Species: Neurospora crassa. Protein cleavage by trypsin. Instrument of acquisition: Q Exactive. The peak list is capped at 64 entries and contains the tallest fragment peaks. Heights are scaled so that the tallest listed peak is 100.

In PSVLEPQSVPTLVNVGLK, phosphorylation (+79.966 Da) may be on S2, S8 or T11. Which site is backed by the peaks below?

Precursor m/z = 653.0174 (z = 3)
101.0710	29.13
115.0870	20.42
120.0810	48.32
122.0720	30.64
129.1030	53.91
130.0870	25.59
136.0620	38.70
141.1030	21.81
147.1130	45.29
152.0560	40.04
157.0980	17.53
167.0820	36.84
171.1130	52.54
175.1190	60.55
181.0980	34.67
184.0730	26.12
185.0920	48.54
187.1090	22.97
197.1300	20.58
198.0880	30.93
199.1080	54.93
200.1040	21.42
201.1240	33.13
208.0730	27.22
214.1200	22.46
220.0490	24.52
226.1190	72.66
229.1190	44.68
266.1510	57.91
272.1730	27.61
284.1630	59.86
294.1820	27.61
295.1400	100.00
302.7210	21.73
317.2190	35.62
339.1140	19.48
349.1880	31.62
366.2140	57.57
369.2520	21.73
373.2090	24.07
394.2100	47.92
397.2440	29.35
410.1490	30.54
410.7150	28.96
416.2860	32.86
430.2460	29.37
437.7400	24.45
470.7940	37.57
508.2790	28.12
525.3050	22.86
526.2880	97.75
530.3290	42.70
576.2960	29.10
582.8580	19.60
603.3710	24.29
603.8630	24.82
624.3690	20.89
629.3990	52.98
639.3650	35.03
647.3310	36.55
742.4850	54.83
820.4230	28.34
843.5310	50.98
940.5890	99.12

S8 accounts for y9++ at 470.7940, y8 at 843.5310 and y9 at 940.5890, which T11 cannot do. The ions b2 at 185.0920, b3 at 284.1630 and b5 at 526.2880 fit S8 and not S2. The modification is located at S8, i.e. PSVLEPQS[+79.9663]VPTLVNVGLK.

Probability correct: 99%
Peaks accounted for: {"147.1130": "y1", "317.2190": "y3", "416.2860": "y4", "530.3290": "y5", "629.3990": "y6", "742.4850": "y7", "843.5310": "y8", "940.5890": "y9", "470.7940": "y9++", "185.0920": "b2", "284.1630": "b3", "397.2440": "b4", "526.2880": "b5", "129.1030": "y1-H2O", "130.0870": "y1-NH3", "167.0820": "b2-H2O", "266.1510": "b3-H2O", "508.2790": "b5-H2O", "820.4230": "b8-H3PO4", "157.0980": "a2", "369.2520": "a4", "525.3050": "PTLVN internal", "624.3690": "PTLVNV internal", "101.0710": "immonium Q"}